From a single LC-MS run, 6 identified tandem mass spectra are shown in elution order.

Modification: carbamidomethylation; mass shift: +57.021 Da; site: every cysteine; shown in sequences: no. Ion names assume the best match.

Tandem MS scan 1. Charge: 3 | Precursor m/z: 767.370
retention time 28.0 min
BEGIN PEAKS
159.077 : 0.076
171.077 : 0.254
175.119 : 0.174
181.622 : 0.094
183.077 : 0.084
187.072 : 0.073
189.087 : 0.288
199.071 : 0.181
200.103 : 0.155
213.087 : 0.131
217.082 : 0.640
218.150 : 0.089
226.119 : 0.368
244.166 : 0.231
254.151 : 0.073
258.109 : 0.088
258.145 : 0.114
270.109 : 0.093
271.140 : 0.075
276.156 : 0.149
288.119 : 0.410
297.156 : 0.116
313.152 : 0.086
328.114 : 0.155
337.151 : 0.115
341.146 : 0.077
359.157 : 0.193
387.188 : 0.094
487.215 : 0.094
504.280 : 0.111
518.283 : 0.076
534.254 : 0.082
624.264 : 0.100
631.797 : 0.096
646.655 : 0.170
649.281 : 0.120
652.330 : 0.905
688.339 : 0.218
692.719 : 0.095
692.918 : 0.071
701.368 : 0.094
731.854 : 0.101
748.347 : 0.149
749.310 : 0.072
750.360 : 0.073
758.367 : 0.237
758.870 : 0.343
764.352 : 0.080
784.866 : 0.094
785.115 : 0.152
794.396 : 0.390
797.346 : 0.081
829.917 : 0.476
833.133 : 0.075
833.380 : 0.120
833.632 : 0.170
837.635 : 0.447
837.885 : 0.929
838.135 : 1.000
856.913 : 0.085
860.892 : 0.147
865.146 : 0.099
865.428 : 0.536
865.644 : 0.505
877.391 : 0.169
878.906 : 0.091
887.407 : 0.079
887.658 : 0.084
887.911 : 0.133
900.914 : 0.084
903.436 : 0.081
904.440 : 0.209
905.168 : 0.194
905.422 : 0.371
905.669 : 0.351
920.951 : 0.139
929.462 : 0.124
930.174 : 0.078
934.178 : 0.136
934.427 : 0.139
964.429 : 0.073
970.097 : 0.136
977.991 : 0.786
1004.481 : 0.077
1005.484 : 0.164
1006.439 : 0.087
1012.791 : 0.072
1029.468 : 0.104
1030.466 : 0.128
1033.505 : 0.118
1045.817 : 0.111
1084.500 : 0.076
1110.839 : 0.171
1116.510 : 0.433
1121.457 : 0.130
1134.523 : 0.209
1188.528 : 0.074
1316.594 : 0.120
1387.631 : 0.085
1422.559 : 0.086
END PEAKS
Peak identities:
m/z 244.166: y2 +PK
m/z 701.368: y13 2+
m/z 794.396: y15 2+ +AD
m/z 829.917: y16 2+ +A
m/z 865.428: y17 2+ +A
m/z 929.462: y18 2+ +Q
m/z 977.991: y19 2+ +P
m/z 652.330: y19 3+
m/z 217.082: b2 +ES
m/z 750.360: y14-NH3 2+
m/z 856.913: y17-NH3 2+
m/z 920.951: y18-NH3 2+
m/z 1033.505: y20-H2O 2+
m/z 199.071: b2-H2O
m/z 328.114: b3-H2O
m/z 624.264: b6-H2O
m/z 189.087: a2
m/z 258.109: internal AAD
m/z 270.109: internal ESA-H2O
m/z 271.140: internal QAA
m/z 288.119: internal ESA
m/z 297.156: internal PQA
m/z 387.188: internal EEK
Possible identities:
* ESEPQAAADAGEVKESAEEKPK: 90%
Chemical formula: C95H154N26O40

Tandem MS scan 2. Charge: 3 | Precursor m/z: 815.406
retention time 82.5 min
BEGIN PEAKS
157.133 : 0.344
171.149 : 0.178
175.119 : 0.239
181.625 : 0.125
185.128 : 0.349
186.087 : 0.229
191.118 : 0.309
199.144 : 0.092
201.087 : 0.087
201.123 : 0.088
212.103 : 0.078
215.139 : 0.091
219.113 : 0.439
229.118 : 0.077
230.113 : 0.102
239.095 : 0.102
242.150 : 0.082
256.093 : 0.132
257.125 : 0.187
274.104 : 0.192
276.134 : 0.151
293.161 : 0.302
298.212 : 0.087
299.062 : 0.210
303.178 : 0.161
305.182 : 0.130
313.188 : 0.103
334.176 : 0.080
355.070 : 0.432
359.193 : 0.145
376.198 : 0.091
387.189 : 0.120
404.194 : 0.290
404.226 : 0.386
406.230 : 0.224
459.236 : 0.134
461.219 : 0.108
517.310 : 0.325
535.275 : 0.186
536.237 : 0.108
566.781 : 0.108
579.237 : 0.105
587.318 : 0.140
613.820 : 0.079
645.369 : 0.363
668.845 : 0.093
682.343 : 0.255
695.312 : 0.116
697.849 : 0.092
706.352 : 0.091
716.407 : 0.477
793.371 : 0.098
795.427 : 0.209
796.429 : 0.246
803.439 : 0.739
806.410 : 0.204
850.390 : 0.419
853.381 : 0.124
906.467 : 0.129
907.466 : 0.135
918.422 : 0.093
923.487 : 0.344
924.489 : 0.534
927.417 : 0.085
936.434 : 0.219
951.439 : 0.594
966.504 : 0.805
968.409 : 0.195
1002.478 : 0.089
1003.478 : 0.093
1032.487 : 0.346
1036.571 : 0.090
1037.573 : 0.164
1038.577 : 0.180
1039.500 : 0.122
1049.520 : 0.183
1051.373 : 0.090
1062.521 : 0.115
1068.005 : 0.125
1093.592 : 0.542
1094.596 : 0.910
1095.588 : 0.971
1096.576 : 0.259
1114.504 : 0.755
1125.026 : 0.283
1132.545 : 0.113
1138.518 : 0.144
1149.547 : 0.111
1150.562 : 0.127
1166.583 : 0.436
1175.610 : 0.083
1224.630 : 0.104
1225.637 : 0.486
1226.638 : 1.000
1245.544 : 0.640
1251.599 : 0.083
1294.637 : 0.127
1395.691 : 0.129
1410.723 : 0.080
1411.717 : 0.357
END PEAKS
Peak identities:
m/z 175.119: y1 +R
m/z 303.178: y2 +Q
m/z 404.226: y3 +T
m/z 517.310: y4 +L
m/z 645.369: y5 +Q
m/z 716.407: y6 +A
m/z 803.439: y7 +S
m/z 966.504: y8 +Y
m/z 1166.583: y10 +AE
m/z 1294.637: y11 +Q
m/z 1395.691: y12 +T
m/z 185.128: b2 +AI
m/z 298.212: b3 +L
m/z 936.434: b9
m/z 1049.520: b10 +L
m/z 1150.562: b11 +T
m/z 1149.547: y10-NH3
m/z 587.318: b6-H2O
m/z 918.422: b9-H2O
m/z 1132.545: b11-H2O
m/z 157.133: a2
m/z 313.188: internal AQL
Possible identities:
* AILGSYDSELTQAEYSAQLTQR: 99%
Chemical formula: C105H166N28O39
Likely also present: FAGQMGIQLFETSAK [z=2] - b2 219.113, b3 276.134, y3 305.182, b4 404.194, y4 406.230, y5 535.275, y6 682.343, y7 795.427, y8 923.487, y9 1036.571, y10 1093.592, y11 1224.630

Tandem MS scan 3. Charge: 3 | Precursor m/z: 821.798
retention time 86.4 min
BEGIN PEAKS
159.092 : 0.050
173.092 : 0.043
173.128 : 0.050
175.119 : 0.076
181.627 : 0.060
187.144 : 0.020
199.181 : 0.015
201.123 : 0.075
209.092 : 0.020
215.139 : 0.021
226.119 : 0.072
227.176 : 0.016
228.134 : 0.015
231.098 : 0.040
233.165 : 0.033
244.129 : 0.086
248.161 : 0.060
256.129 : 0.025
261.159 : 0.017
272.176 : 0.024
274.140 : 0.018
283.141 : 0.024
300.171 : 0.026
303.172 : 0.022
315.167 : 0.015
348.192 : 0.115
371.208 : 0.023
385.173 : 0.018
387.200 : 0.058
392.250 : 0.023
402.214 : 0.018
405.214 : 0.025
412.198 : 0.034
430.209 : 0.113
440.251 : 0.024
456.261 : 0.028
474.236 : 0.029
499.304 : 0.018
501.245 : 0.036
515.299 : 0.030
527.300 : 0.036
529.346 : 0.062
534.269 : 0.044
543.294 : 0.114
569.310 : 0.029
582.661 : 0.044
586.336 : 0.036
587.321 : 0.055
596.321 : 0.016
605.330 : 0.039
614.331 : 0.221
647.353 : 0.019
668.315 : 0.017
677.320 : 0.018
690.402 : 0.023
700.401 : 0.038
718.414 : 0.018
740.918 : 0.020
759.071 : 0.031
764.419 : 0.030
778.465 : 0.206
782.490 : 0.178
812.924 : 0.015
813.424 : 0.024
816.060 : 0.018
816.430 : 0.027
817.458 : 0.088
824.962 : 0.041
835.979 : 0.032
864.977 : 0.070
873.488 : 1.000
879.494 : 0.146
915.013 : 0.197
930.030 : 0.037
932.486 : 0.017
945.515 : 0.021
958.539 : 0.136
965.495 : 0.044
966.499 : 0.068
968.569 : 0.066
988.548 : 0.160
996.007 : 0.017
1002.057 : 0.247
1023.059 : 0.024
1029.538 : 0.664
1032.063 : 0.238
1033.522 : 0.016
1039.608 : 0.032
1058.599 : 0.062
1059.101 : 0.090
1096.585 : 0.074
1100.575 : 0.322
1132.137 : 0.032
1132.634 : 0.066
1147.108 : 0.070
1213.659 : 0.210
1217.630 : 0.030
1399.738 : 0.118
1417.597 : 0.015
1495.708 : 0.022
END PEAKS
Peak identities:
m/z 175.119: y1 +R
m/z 529.346: y5
m/z 740.918: y14 2+
m/z 824.962: y16 2+ +PA
m/z 873.488: y17 2+ +P
m/z 930.030: y18 2+ +L
m/z 958.539: y19 2+ +G
m/z 1002.057: y20 2+ +S
m/z 1058.599: y21 2+ +I
m/z 1132.137: y22 2+ +F
m/z 201.123: b2 +TV
m/z 348.192: b3 +F
m/z 605.330: b6 +ISG
m/z 718.414: b7 +L
m/z 864.977: y17-NH3 2+
m/z 587.321: b6-H2O
m/z 700.401: b7-H2O
m/z 173.128: a2
m/z 405.214: internal FISG
m/z 1059.101: y21 2+ isotope
m/z 1132.634: y22 2+ isotope
Possible identities:
* TVFISGLPPAPAQSRPSLDLAGLR: 90%
Chemical formula: C111H183N31O32
Likely also present: DKWLAPDGLIFPDR [z=2] - b2 244.129, y3 387.200, b3 430.209, y4 534.269, b4 543.294, b5 614.331, y5 647.353, y7 817.458, y8 932.486, y9 1029.538, y10 1100.575, y11 1213.659, y12 1399.738

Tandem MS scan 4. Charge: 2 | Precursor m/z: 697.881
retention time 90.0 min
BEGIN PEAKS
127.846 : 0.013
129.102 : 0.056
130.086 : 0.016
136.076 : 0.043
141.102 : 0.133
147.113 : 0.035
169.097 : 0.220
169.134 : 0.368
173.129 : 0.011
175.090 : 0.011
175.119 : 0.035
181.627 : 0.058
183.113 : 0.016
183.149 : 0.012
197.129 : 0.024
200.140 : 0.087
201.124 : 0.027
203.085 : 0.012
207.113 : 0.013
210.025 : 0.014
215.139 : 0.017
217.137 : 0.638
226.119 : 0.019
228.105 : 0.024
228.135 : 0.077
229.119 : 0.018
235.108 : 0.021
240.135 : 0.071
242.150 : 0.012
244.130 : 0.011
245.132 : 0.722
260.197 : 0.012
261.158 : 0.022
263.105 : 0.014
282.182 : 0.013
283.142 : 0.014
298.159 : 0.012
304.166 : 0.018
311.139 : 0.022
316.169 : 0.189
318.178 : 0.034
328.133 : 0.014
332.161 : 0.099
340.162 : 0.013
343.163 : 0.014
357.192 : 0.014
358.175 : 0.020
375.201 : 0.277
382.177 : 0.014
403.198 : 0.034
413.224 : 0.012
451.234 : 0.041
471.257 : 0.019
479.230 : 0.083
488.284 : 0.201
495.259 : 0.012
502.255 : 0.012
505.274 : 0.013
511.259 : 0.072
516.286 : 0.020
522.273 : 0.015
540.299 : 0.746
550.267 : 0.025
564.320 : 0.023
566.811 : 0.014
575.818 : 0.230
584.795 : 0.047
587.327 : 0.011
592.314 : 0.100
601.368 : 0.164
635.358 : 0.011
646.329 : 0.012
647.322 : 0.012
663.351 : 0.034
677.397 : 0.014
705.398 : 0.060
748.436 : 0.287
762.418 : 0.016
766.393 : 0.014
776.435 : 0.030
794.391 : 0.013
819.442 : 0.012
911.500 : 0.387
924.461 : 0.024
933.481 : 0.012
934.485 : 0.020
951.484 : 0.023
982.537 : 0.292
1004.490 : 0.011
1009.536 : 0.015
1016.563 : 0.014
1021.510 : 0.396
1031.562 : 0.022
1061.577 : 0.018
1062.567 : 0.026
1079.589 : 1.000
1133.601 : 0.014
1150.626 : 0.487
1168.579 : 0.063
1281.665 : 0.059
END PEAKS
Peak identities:
m/z 147.113: y1 +K
m/z 261.158: y2 +N
m/z 318.178: y3 +G
m/z 375.201: y4 +G
m/z 488.284: y5 +L
m/z 601.368: y6 +I
m/z 748.436: y7 +F
m/z 911.500: y8 +Y
m/z 982.537: y9 +A
m/z 1079.589: y10 +P
m/z 540.299: y10 2+
m/z 1150.626: y11 +A
m/z 575.818: y11 2+
m/z 1281.665: y12 +M
m/z 245.132: b2 +LM
m/z 316.169: b3 +A
m/z 413.224: b4 +P
m/z 647.322: b6 +AY
m/z 794.391: b7 +F
m/z 129.102: y1-H2O
m/z 130.086: y1-NH3
m/z 244.130: y2-NH3
m/z 357.192: y4-H2O
m/z 358.175: y4-NH3
m/z 471.257: y5-NH3
m/z 1062.567: y10-NH3
m/z 1133.601: y11-NH3
m/z 298.159: b3-H2O
m/z 217.137: a2
m/z 141.102: internal AP-CO
m/z 169.097: internal AP
m/z 175.090: internal MA-CO
m/z 203.085: internal MA
m/z 207.113: internal AY-CO
m/z 235.108: internal AY
m/z 240.135: internal APA
m/z 283.142: internal YF-CO
m/z 311.139: internal YF
m/z 332.161: internal PAY
m/z 382.177: internal AYF
m/z 403.198: internal APAY
m/z 479.230: internal PAYF
m/z 495.259: internal AYFI
m/z 592.314: internal PAYFI
m/z 705.398: internal PAYFIL
m/z 136.076: imm. Y
Possible identities:
* LMAPAYFILGGNK: 99%
Chemical formula: C66H103N15O16S
Likely also present: NLFPGTWYLER [z=2] - y1 175.119, b2 228.135, y5 766.393, y7 924.461, y8 1021.510, y9 1168.579

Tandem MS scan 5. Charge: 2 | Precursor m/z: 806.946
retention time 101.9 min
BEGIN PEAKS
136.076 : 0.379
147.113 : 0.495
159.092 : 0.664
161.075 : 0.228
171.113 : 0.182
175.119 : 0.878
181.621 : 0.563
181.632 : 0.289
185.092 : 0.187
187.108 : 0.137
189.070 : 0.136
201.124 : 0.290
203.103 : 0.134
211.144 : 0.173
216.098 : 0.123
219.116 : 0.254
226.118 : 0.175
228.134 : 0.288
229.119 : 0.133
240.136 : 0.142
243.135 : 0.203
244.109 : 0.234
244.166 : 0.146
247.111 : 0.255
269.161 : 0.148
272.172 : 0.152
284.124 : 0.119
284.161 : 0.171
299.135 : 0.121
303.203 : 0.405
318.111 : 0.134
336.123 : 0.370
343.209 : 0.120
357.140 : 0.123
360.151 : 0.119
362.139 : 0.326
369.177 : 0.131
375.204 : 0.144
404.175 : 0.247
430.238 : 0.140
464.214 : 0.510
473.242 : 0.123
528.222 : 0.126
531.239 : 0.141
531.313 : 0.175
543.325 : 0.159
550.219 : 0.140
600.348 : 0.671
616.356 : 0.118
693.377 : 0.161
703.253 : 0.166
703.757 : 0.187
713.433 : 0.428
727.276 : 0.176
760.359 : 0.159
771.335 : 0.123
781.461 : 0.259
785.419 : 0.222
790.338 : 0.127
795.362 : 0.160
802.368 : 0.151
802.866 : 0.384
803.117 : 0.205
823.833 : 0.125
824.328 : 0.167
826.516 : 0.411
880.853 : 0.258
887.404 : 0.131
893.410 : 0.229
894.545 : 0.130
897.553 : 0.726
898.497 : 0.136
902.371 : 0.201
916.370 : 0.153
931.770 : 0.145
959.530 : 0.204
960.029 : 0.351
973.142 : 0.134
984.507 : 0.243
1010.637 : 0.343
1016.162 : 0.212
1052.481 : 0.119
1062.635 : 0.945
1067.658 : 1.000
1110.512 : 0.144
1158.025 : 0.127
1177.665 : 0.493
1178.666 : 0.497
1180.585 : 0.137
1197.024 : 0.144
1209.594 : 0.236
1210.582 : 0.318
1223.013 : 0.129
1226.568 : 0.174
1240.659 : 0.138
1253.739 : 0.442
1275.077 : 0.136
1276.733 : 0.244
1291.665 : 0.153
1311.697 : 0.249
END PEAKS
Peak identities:
m/z 175.119: y1 +R
m/z 272.172: y2 +P
m/z 343.209: y3 +A
m/z 430.238: y4 +S
m/z 543.325: y5 +L
m/z 600.348: y6 +G
m/z 713.433: y7 +L
m/z 826.516: y8 +L
m/z 897.553: y9 +A
m/z 1010.637: y10 +L
m/z 1067.658: y11 +G
m/z 1253.739: y12 +W
m/z 216.098: b3 +GAS
m/z 360.151: b5 +GS
m/z 528.222: b6-H2O
m/z 159.092: imm. W
Possible identities:
* GASGSWGLALLGLSAPR: 99%
Chemical formula: C72H117N21O21

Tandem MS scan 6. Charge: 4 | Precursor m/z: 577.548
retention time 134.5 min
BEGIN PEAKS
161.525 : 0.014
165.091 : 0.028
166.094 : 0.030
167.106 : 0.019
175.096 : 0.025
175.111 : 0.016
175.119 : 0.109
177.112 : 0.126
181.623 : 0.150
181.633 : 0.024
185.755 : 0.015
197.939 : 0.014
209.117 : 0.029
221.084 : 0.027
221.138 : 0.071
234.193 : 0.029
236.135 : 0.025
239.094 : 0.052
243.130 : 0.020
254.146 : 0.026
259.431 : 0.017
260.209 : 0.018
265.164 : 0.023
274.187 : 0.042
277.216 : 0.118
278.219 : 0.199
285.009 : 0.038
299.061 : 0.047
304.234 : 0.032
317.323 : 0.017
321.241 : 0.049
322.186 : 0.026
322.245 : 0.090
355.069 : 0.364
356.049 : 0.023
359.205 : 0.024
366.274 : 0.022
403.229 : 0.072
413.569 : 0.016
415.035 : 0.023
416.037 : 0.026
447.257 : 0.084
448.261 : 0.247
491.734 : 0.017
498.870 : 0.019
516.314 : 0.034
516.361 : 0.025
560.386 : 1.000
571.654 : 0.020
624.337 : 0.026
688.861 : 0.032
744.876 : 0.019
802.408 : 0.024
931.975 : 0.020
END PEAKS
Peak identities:
m/z 175.119: y1 +R
m/z 274.187: y2 +V
m/z 403.229: y3 +E
m/z 516.314: y4 +L
m/z 802.408: y7 +DGN
m/z 322.186: b3 +LAH
m/z 624.337: b12 2+
m/z 688.861: b13 2+ +E
m/z 744.876: b14-NH3 2+
Possible identities:
* LAHLGVQVKGEDEEDGNLEVR: 90%
Chemical formula: C97H159N29O36

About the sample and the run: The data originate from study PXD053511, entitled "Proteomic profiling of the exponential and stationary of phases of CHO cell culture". Origin (species): Cricetulus griseus. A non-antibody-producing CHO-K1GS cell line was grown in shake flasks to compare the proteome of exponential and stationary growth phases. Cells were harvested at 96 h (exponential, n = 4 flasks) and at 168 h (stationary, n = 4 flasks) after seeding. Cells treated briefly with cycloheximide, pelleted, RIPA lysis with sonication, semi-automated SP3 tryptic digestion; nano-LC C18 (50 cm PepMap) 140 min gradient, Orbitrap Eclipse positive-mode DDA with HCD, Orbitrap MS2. The sample: strain: CHO-K1GS (non-antibody producing); material: cell pellet; medium: CD FortiCHO with 4 mM L-glutamine; treatment: cycloheximide before harvest; dose: 100 µg/ml for 5 min; time: 96 h (exponential phase). Enzyme used for proteolysis: trypsin. Mass spectrometer: Orbitrap Eclipse. Fragmentation method: HCD.